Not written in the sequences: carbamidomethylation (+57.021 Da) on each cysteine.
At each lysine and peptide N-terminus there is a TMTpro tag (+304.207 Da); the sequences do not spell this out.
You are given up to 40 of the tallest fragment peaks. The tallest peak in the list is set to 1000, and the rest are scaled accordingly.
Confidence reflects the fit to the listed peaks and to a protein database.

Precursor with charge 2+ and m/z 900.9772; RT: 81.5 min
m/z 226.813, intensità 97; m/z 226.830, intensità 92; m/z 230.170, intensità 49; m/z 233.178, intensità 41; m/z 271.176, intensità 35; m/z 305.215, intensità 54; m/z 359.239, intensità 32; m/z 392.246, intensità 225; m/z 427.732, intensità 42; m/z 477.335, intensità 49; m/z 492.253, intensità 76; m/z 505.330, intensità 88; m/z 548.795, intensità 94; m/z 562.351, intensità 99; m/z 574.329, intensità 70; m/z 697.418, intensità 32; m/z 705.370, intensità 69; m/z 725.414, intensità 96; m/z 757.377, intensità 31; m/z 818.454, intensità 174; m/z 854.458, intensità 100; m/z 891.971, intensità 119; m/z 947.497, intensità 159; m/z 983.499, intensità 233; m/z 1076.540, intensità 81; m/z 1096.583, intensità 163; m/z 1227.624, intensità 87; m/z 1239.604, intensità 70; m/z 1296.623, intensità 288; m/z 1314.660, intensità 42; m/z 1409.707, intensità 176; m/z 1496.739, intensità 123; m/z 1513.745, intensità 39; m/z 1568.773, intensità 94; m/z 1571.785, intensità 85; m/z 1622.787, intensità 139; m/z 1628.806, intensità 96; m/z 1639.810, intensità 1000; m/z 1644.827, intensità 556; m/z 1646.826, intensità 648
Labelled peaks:
  359.239 y3+ +ALR
  574.329 y5+ +SQ
  705.370 y6+ +M
  818.454 y7+ +L
  947.497 y8+ +E
  1076.540 y9+ +E
  1239.604 y10+ +Y
  1296.623 y11+ +G
  1409.707 y12+ +L
  392.246 b1+ +S
  505.330 b2+ +L
  562.351 b3+ +G
  725.414 b4+ +Y
  854.458 b5+ +E
  983.499 b6+ +E
  1096.583 b7+ +L
  1227.624 b8+ +M
  1314.660 b9+ +S
  1513.745 b11+ +QA
  271.176 y2-NH3+
  477.335 a2+
  697.418 a4+
  891.971 parent-H2O++
  305.215 cleaved tag
Assignment: SLGYEELMSQALR
Conf.: 99%
PTMs: only the fixed ones
Elemental formula: C72[13C]7H130N18[15N]2O25S
Intensity explained: 44%
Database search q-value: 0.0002
Order not shown by the fragments: L12-R13

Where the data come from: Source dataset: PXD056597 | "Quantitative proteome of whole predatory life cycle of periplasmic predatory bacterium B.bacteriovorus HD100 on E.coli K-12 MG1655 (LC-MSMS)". This one is from Bdellovibrio bacteriovorus HD100. Digestion: trypsin. Instrument for these spectra: Orbitrap Fusion Lumos.